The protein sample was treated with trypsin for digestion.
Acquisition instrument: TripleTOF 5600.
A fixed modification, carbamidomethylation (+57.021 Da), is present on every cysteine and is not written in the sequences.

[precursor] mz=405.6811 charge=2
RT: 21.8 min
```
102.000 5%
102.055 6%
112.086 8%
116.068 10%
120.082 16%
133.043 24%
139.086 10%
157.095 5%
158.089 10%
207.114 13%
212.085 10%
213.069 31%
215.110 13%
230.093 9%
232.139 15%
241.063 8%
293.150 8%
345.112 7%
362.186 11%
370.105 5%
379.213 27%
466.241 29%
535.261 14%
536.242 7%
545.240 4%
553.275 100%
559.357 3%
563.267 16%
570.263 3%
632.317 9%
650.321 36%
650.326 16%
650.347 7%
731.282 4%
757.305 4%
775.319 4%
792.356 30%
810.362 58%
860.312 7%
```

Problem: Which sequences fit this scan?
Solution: CPSSFGR - 0.99

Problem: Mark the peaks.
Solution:
m/z 553.28: y5
m/z 810.36: prec
m/z 466.24: y4
m/z 379.21: y3
m/z 133.04: a1
m/z 120.08: imm(F)
m/z 650.33: y6
m/z 232.14: y2
m/z 535.26: y5-18
m/z 215.11: y2-17
m/z 362.19: y3-17
m/z 230.09: a2
m/z 632.32: y6-18
m/z 112.09: imm(R-17)
m/z 536.24: y5-17

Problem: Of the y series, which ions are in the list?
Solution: y2, y3, y4, y5 and y6.